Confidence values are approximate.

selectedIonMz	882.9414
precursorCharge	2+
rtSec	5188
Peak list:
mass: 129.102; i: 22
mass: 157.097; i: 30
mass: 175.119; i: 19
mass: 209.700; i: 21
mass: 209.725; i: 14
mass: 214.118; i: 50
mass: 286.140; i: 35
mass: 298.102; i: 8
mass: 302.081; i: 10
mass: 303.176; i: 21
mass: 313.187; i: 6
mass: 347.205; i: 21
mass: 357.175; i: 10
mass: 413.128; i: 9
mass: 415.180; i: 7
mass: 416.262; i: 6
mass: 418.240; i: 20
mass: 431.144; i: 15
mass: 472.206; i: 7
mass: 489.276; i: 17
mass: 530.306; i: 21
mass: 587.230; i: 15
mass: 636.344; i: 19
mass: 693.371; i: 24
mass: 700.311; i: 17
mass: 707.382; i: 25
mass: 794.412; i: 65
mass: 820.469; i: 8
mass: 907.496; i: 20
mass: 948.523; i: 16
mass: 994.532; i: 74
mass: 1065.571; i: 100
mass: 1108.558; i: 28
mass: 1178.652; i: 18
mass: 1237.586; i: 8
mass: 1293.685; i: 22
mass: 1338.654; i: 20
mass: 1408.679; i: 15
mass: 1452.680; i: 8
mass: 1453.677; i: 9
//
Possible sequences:
1) GVEADDIASITYNIQR | 99%
Molecular formula: C75H121N21O28
Error: -0.4 ppm
Bonds covered: 14 of 15
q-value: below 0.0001
Protein match: Phosphatidylglycerophosphatase A (BSQ49_01125, A0A3Q8CXW2)
Species: Liquorilactobacillus hordei
Fragment ions: a2 (129.102); b2 (157.097); y1 (175.119); b3 (286.140); y2 (303.176); b4 (357.175); internal VEAD (415.180); y3 (416.262); internal EADD (431.144); b5 (472.206); y4 (530.306); b6 (587.230); y5 (693.371); b7 (700.311); y6 (794.412); y7 (907.496); y8 (994.532); y9 (1065.571); y10 (1178.652); y11 (1293.685); y12 (1408.679)

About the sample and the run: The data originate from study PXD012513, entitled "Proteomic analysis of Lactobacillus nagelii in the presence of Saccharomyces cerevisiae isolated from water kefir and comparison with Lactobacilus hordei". Conditions of this sample: organism: Liquorilactobacillus hordei; strain: TMW 1.1822; material: whole culture cells; treatment: none (single culture); time: 10 hour; medium: water kefir medium. Digestion: trypsin. Fragmentation by HCD; spectra measured on Q Exactive HF.